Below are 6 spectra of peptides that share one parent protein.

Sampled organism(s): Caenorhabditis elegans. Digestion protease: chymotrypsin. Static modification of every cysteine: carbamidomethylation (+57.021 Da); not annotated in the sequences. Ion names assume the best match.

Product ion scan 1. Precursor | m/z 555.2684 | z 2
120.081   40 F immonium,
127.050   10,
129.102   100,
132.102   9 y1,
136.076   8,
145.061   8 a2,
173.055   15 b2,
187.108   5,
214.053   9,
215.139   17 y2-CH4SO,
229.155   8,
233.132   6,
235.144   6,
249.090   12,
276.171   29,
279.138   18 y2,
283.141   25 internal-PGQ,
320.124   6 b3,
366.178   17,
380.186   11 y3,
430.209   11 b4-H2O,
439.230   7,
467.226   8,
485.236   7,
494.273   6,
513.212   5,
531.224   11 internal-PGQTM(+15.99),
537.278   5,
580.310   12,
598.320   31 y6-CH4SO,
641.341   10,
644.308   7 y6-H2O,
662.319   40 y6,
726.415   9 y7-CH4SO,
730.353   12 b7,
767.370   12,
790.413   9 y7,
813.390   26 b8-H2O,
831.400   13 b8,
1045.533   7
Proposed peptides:
- GDFKPGQTM(+15.99)L (confident, 99%)

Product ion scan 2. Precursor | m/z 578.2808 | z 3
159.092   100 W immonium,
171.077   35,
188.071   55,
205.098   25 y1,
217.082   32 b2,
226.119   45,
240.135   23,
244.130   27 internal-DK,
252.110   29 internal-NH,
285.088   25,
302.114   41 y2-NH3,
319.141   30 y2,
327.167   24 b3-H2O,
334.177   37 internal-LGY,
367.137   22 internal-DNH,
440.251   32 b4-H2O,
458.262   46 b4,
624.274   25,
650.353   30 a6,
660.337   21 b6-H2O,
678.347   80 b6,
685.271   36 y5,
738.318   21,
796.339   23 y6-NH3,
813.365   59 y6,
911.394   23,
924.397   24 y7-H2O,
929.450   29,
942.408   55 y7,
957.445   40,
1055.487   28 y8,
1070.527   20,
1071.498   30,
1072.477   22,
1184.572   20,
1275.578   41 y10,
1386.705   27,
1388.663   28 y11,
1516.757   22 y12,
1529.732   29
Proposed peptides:
- TDKLGYIEKDNHNW (confident, 99%)

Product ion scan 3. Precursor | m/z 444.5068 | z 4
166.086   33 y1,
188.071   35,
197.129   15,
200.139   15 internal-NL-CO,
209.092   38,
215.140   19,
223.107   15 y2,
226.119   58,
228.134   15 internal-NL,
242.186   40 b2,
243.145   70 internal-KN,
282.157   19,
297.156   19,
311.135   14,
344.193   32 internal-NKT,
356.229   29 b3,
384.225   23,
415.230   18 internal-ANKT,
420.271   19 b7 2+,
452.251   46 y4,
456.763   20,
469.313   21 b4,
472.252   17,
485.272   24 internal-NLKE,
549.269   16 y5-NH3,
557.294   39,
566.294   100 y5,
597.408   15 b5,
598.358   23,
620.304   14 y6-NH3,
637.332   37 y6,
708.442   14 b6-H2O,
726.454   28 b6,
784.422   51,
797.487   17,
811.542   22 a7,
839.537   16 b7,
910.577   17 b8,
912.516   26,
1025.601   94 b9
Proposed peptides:
- LKNLKEIADIANKTGF (confident, 99%)

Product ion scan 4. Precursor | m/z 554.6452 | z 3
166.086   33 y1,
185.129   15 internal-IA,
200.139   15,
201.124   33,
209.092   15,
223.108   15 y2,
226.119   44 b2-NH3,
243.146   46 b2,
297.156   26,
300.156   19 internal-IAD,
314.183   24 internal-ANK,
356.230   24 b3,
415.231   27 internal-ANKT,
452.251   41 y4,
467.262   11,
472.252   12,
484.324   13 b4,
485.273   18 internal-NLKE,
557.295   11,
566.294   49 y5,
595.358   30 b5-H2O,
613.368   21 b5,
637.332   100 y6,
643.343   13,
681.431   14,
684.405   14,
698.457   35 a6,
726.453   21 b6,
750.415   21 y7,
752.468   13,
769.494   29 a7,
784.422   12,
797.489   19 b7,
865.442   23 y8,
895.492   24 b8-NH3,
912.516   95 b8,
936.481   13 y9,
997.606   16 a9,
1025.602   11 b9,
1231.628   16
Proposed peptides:
- KNLKEIADIANKTGF (confident, 99%)

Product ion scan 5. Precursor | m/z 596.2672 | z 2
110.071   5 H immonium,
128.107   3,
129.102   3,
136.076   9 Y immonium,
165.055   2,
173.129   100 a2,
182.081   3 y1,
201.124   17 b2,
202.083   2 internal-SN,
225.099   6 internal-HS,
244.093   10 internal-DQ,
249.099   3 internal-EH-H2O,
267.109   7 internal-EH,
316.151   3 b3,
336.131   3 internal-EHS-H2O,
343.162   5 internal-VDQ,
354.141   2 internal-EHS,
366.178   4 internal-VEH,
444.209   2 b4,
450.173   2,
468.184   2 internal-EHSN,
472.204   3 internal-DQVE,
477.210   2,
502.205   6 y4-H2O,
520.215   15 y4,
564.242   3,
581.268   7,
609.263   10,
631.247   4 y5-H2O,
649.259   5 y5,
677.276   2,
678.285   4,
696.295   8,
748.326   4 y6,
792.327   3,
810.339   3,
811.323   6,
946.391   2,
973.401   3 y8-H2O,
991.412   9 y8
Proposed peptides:
- TVDQVEHSNY (confident, 99%)

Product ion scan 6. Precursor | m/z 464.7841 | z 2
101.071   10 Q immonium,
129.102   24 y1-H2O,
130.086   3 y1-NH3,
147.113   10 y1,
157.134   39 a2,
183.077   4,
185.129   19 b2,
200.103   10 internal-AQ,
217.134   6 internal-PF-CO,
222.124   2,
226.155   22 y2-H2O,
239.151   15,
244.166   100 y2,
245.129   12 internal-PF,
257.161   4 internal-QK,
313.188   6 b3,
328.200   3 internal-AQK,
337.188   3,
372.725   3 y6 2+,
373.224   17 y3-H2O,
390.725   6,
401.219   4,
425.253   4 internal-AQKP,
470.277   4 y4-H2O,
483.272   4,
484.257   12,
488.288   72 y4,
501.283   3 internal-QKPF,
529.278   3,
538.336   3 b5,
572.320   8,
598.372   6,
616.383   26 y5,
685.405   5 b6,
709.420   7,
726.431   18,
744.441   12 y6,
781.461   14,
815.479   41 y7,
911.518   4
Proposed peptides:
- LAQKPFPK (confident, 99%)

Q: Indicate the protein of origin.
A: Phosphoethanolamine N-methyltransferase 2 (pmt-2, Q22993).

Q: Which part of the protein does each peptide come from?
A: TVDQVEHSNY (142-151), GDFKPGQTML (220-229), LKNLKEIADIANKTGF (351-366), KNLKEIADIANKTGF (352-366), TDKLGYIEKDNHNW (413-426), LAQKPFPK (430-437).

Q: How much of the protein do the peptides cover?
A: 13% of the sequence (58 out of 437 residues).